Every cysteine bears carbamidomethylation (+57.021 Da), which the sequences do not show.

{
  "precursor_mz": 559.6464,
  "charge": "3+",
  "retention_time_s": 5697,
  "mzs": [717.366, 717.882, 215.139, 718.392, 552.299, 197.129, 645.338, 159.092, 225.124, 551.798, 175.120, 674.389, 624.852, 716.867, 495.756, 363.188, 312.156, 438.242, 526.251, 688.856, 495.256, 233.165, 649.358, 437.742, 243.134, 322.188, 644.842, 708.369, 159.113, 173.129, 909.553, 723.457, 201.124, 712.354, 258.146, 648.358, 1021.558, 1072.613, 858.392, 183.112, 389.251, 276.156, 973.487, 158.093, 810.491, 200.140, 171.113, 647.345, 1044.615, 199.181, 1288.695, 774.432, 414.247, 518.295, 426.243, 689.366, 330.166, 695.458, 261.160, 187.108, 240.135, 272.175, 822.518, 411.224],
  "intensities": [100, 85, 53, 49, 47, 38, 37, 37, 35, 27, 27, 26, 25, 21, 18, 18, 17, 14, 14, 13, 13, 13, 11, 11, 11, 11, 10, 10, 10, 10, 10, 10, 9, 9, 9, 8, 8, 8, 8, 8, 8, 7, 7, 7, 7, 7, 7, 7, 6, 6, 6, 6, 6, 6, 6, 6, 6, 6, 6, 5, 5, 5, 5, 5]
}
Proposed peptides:
1) [Acetyl]-SLSVARPLVSVYSEK	99%
Formula: C75H125N19O24 | Monoisotopic mass: 1675.9145 Da | Precursor mass error: +1.7 ppm | Bonds covered: 8 of 14 | Observed mass: 1675.917 Da
Peaks accounted for: 215.139 is a2, 225.124 is b2-H2O, 243.134 is b2, 258.146 is y2-H2O, 276.156 is y2, 312.156 is b3-H2O, 330.166 is b3, 363.188 is y3, 411.224 is b4-H2O, 414.247 is internal SVAR, 518.295 is b10-NH3^2, 526.251 is y4, 624.852 is y11^2, 649.358 is b12-NH3^2, 674.389 is y12^2, 712.354 is y6, 1021.558 is y9

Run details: The specimen is from Bombyx mori. Conditions of this sample: material: whole animal; time: pupa, day 3 post-pupation; stage: pupa. Cleaved with trypsin. The peptide ions were fragmented by HCD; the mass spectrometer was Orbitrap Exploris 480.